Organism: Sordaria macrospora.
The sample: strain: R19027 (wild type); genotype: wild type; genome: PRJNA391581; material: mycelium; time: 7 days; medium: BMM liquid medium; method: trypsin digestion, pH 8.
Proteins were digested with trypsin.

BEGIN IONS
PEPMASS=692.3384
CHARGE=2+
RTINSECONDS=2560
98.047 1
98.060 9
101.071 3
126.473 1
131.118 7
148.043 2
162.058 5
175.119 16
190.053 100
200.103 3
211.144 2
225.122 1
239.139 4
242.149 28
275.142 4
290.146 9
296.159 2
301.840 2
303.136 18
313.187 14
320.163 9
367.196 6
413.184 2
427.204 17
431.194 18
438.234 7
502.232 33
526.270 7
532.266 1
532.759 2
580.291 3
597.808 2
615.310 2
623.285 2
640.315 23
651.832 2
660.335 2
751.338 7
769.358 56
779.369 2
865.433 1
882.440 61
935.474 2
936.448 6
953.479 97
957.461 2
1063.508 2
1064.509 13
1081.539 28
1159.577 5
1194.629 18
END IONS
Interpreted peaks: 175.119 y(1) +R, 290.146 y(2) +D, 427.204 y(3) +H, 526.270 y(4) +V, 640.315 y(5) +N, 769.358 y(6) +E, 882.440 y(7) +I, 953.479 y(8) +A, 1081.539 y(9) +Q, 1194.629 y(10) +L, 597.808 y(10)^2+, 190.053 b(1) +(+42.01)-M(+15.99), 303.136 b(2) +L, 431.194 b(3) +Q, 502.232 b(4) +A, 615.310 b(5) +I, 957.461 b(8) +ENV, 623.285 y(5)-NH3, 935.474 y(8)-H2O, 936.448 y(8)-NH3, 1064.509 y(9)-NH3, 532.266 y(9)-H2O^2+, 532.759 y(9)-NH3^2+, 239.139 b(2)-CH4SO, 367.196 b(3)-CH4SO, 413.184 b(3)-H2O, 438.234 b(4)-CH4SO, 162.058 a(1), 275.142 a(2), 660.335 prec-CH4SO^2+, 200.103 internal QA, 242.149 internal LQ, 313.187 internal LQA, 101.071 immonium Q
Best match: (+42.01)-M(+15.99)LQAIENVHDR
Match confidence: 99%
PTMs: acetylation on the N-terminus and oxidation on M1; Calculated mass: 1382.6612 Da; Error: +0.7 ppm; Matched intensity: 91%; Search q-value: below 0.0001; Organism: Sordaria macrospora; Order taken from the database: none